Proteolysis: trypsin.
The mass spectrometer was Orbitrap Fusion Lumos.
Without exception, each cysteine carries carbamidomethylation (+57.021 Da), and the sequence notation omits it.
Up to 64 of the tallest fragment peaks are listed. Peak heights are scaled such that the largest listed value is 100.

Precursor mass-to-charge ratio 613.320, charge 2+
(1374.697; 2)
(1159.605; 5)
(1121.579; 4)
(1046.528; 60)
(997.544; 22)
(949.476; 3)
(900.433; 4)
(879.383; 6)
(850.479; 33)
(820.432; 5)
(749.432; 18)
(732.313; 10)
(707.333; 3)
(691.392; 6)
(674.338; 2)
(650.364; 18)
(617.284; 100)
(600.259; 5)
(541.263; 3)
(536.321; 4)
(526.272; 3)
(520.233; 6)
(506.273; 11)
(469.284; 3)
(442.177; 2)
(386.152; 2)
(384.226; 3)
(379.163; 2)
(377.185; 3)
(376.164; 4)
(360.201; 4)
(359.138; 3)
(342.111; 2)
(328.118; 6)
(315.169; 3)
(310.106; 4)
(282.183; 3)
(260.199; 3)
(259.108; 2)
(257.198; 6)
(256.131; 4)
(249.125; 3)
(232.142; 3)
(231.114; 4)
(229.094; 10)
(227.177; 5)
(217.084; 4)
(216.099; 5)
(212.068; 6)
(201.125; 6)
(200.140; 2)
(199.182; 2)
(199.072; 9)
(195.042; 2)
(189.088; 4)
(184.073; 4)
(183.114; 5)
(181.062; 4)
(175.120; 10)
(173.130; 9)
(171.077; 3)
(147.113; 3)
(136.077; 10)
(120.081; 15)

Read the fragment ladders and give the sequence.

In neutral form, the 2+ precursor at m/z 613.320 has a mass of 1224.625 Da.

Series: y; read from: C-terminus; start: water plus a proton (19.018):
y1 175.120: +156.102 = R
y? 536.321: +361.201 = an unassigned stretch
y? 650.364: +114.043 = N
y? 749.432: +99.068 = V
y? 850.479: +101.047 = T
y? 997.544: +147.065 = F
Last y -> MH+ (whole peptide): 228.09 = possibly M + P, or N + N

The b series is read from the N-terminus and starts from a proton (1.007):
b2 229.094: +228.087 = possibly M + P, or N + N
b3 376.164: +147.070 = F

Partial sequence: [228.087]FTVN[361.201]R.

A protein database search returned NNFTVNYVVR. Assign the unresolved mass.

228.087: NN, 228.086 by calculation
361.201: YVV, 361.200 by calculation
Peptide mass: 1224.625 Da (calculated).

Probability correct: 99%
Peak annotations:
y1 175.120
y4 536.321
y5 650.364
y6 749.432
y7 850.479
y8 997.544
b2 229.094
b3 376.164
b2-NH3 212.068
b3-NH3 359.138
int(TVN) 315.169
int(VNY) 377.185
immonium F 120.081
immonium Y 136.077